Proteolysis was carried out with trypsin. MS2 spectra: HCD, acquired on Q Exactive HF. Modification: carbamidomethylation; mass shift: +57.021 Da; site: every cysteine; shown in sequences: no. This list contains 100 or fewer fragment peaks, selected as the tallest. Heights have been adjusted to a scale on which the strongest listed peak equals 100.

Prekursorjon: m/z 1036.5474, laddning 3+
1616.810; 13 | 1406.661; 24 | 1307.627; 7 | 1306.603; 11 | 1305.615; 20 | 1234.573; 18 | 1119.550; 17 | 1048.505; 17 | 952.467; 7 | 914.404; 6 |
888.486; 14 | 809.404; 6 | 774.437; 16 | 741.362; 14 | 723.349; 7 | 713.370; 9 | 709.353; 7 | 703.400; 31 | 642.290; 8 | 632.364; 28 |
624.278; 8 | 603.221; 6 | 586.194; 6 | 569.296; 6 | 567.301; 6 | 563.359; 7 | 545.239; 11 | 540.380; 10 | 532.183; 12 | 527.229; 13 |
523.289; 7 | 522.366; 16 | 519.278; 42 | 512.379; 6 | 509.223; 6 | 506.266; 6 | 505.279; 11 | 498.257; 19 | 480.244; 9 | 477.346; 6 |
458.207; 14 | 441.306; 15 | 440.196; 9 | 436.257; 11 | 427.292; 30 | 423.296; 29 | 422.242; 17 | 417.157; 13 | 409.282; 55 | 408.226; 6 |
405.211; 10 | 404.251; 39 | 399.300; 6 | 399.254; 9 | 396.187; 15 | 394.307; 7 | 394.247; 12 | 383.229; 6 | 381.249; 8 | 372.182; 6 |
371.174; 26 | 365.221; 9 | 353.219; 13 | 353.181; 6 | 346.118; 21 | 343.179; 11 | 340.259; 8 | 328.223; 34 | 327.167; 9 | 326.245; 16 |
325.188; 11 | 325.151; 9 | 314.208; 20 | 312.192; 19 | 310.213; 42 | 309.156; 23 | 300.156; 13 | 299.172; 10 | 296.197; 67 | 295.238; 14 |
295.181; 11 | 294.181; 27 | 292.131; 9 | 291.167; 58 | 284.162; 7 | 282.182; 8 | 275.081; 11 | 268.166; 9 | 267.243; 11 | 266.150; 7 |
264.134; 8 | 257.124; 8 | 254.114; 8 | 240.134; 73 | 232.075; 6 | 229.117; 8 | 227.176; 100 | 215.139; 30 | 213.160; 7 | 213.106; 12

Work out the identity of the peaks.
291.167 is y3 +SGK, 404.251 is y4 +L, 519.278 is y5 +D, 632.364 is y6 +L, 703.400 is y7 +A, 774.437 is y8 +A, 888.486 is y9 +N, 1048.505 is y10 +C, 1119.550 is y11 +A, 1234.573 is y12 +D, 1305.615 is y13 +A, 1406.661 is y14 +T, 1616.810 is y16 +PL, 227.176 is b2 +LL, 326.245 is b3 +V, 427.292 is b4 +T, 540.380 is b5 +L, 409.282 is b4-H2O, 522.366 is b5-H2O, 399.300 is a4, 512.379 is a5, 240.134 is int PAA, 257.124 is int NAA, 266.150 is int SPV-H2O, 282.182 is int LPA, 284.162 is int SPV, 294.181 is int PVP, 296.197 is int LVT-H2O, 300.156 is int ALD, 309.156 is int PNP, 312.192 is int TLP, 314.208 is int LVT, 325.188 is int NPL, 346.118 is int ACN, 353.219 is int LPAA, 371.174 is int PAAM, 383.229 is int TLPA, 408.226 is int PVPN, 417.157 is int ACNA, 422.242 is int PNPL, 458.207 is int PAAMS, 498.257 is int PLTAD, 505.279 is int PVPNP, 523.289 is int PNPLT, 545.239 is int PAAMSS, 569.296 is int PLTADA

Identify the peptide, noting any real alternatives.
#1 LLVTLPAAMSSPVPNPLTADACNAALDLSGK	99%